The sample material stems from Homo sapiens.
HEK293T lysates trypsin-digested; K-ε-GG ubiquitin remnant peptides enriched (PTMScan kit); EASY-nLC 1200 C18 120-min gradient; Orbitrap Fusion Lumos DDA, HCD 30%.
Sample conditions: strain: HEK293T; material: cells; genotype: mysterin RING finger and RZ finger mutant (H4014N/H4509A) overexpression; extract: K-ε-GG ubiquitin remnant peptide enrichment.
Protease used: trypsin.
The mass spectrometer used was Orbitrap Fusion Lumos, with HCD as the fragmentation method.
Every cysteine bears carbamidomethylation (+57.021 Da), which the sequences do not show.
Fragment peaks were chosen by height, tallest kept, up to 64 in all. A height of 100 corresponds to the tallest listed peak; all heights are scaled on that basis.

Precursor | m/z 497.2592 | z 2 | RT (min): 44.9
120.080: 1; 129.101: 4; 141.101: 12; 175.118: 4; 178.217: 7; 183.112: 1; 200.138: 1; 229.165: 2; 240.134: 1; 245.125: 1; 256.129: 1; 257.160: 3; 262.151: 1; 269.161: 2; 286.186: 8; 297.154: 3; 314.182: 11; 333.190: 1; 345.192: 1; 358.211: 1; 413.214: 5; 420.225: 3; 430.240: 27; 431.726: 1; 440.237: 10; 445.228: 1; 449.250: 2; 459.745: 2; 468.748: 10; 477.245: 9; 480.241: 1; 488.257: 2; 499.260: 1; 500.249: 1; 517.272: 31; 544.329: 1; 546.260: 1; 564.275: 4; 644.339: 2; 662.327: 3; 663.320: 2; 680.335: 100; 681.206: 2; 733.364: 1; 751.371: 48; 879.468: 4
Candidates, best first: {"K(+114.04)AYSPASR": 0.99}
Matched intensity: 77%
Protein match: E3 ubiquitin-protein ligase RNF213 (RNF213, Q63HN8)
Neutral mass: 992.504 Da
Specificity: one end was not made by the enzyme
Order not shown by the fragments: none
Ion assignments: y1 at 175.118; y2 at 262.151; y3 at 333.190; y4 at 430.240; y5 at 517.272; y6 at 680.335; y7 at 751.371; b2 at 314.182; b3 at 477.245; b4 at 564.275; y2-NH3 at 245.125; y4-NH3 at 413.214; y5-H2O at 499.260; y5-NH3 at 500.249; y6-H2O at 662.327; y7-H2O at 733.364; b2-NH3 at 297.154; a2 at 286.186; a3 at 449.250; prec-H2O(2+) at 488.257; internal-SPA at 256.129